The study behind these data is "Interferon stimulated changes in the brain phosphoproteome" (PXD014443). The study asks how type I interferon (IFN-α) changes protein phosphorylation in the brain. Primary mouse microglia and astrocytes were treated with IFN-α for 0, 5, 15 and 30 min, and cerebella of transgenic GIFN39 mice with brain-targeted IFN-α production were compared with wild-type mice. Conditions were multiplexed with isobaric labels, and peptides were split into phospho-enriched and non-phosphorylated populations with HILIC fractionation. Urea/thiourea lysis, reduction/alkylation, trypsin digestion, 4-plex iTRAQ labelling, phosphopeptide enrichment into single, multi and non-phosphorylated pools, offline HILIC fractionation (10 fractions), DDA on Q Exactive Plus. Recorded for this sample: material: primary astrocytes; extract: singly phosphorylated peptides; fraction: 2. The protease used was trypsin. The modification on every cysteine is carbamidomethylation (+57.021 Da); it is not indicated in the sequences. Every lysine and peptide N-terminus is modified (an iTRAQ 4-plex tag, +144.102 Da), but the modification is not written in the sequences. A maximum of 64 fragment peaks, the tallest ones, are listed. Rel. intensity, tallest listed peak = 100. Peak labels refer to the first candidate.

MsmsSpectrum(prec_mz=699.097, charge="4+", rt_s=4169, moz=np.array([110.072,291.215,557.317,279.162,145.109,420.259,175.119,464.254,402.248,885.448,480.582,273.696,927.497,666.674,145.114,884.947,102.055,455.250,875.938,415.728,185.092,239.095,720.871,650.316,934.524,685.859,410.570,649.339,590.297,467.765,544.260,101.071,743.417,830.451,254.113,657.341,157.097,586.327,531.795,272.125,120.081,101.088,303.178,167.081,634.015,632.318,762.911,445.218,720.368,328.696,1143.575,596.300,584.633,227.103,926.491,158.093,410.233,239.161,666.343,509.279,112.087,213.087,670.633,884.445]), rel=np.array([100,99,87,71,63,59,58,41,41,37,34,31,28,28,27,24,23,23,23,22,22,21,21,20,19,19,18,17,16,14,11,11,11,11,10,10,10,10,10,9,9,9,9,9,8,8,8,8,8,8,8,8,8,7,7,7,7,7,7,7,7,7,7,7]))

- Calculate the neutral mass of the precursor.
  Result 2792.359 Da; calc: (m/z − 1.00728) × 4.

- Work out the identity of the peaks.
  291.215 = y1 +K, 420.259 = y2 +E, 557.317 = y3 +H, 279.162 = y3^2, 328.696 = y4^2 +V, 743.417 = y5 +S, 830.451 = y6 +S, 415.728 = y6^2, 927.497 = y7 +P, 464.254 = y7^2, 1143.575 = y9 +TD, 934.524 = b6, 467.765 = b6^2, 531.795 = b7^2 +Q, 657.341 = b9^2 +HN, 685.859 = b10^2 +G, 402.248 = y2-H2O, 455.250 = y7-H2O^2, 720.368 = b11-H3PO4^2, 884.947 = b14-H3PO4^2, 157.097 = internal PS-CO, 167.081 = internal PS-H2O, 185.092 = internal PS, 213.087 = internal DP, 254.113 = internal PSS-H2O, 272.125 = internal PSS, 101.071 = immonium Q, 102.055 = immonium E, 110.072 = immonium H, 145.109 = intact tag, 885.448 = b14-H3PO4^2+i

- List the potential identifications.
  IAMSKDQHNGS[+79.9663]LTDPSSVHEK (near certain)

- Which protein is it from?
  Vacuole membrane protein 1 (Vmp1, Q99KU0), residues 13 to 33.

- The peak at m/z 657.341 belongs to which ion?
  m/z: 657.341 | Ion: b9^2 | Description: the first 9 residues (IAMSKDQHN), charge 2+

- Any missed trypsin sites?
  1 found, after K5.

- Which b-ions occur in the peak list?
  b6, b7, b9 and b10.